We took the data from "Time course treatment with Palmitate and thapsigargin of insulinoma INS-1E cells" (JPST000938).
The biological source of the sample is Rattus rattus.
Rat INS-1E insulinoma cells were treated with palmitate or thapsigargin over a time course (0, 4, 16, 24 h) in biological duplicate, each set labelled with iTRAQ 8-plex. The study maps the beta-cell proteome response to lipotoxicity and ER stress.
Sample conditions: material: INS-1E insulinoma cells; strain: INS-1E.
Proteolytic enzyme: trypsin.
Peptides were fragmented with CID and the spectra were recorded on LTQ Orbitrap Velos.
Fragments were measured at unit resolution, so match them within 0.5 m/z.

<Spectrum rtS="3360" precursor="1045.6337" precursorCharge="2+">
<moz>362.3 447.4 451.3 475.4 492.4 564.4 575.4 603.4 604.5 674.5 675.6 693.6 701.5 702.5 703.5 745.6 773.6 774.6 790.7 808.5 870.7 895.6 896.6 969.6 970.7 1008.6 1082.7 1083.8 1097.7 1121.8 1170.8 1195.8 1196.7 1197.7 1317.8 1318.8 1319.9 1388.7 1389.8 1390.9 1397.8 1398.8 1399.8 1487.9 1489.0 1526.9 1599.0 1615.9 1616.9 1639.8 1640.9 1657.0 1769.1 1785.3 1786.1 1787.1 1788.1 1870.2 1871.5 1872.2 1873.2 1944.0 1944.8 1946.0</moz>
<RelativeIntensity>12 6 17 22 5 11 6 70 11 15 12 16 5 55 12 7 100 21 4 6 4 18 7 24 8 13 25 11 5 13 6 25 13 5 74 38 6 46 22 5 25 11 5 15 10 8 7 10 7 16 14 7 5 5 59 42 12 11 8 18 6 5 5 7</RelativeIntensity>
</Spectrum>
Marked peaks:
  451.3 y1 +K(+304.21)
  564.4 y2 +L
  693.6 y3 +E
  808.5 y4 +D
  895.6 y5 +S
  1008.6 y6 +L
  1121.8 y7 +L
  1317.8 y9 +PV
  1388.7 y10 +A
  1487.9 y11 +V
  1615.9 y12 +Q
  362.3 b1 +(+304.21)-G
  475.4 b2 +L
  603.4 b3 +Q
  702.5 b4 +V
  773.6 b5 +A
  870.7 b6 +P
  969.6 b7 +V
  1082.7 b8 +L
  1195.8 b9 +L
  1397.8 b11 +SD
  1526.9 b12 +E
  1599.0 y12-NH3
  447.4 a2
  575.4 a3
  674.5 a4
  745.6 a5
  604.5 b3 isotope
  703.5 b4 isotope
  774.6 b5 isotope
  896.6 y5 isotope
  970.7 b7 isotope
  1083.8 b8 isotope
  1196.7 b9 isotope
  1318.8 y9 isotope
  1389.8 y10 isotope
  1398.8 b11 isotope
  1489.0 y11 isotope
  1616.9 y12 isotope
Top candidate: (+304.21)-GLQVAPVLLSDELK(+304.21)
Chance of being right: 0.99
Next best: -
Molecular formula: C81[13C]14H164N22[15N]2O27
Theoretical neutral mass: 2089.2608 Da
Mass error: -3.8 ppm
Explained intensity: 75%
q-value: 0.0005
Measured neutral mass: 2089.253 Da